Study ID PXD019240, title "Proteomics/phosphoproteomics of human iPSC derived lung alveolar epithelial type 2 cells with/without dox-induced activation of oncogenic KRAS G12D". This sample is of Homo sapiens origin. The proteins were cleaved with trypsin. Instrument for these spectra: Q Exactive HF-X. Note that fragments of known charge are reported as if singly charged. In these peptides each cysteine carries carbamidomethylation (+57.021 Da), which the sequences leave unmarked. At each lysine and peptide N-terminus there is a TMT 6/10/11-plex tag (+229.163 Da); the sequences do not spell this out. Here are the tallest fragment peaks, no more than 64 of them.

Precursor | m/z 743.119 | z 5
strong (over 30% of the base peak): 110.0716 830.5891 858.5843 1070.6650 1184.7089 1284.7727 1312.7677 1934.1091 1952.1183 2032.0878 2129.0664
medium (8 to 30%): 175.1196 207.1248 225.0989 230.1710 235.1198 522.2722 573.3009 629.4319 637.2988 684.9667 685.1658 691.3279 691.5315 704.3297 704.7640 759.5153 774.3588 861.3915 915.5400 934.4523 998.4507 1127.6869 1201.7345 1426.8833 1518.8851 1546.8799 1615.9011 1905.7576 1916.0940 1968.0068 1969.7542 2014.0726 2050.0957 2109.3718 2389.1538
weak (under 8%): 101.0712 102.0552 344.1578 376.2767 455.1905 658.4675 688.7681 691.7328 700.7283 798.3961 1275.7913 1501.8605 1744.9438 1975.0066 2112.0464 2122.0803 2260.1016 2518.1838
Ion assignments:
175.1196 → y1
522.2722 → y4
637.2988 → y5
774.3588 → y6
861.3915 → y7
998.4507 → y8
658.4675 → b2
759.5153 → b3
858.5843 → b4
1070.6650 → b6
1127.6869 → b7
1184.7089 → b8
1312.7677 → b9
1546.8799 → b11
573.3009 → y5-CH4SO
934.4523 → y8-CH4SO
1615.9011 → b12-H3PO4
1744.9438 → b13-H3PO4
1975.0066 → b15-H3PO4
830.5891 → a4
1284.7727 → a9
1518.8851 → a11
207.1248 → internal PH-CO
225.0989 → internal HS
235.1198 → internal PH
455.1905 → internal PN[Deamidated]GGQ
101.0712 → imm Q
102.0552 → imm E
110.0716 → imm H
230.1710 → intact tag
Top hit: AKTVPN[Deamidated]GGQPHS[Phospho]EDDS[Phospho]SEEEHSHDSM[Oxidation]IR
Estimated probability: 0.90
PTMs: deamidation on N6, phosphorylation on S12, phosphorylation on S16 and oxidation on M26
Monoisotopic mass: 3710.5599 Da
Intensity explained: 57%
Backbone bonds with an ion: 14 of 27
Source protein: REST corepressor 2 (RCOR2, Q8IZ40)
Location: 20-47
Species: Homo sapiens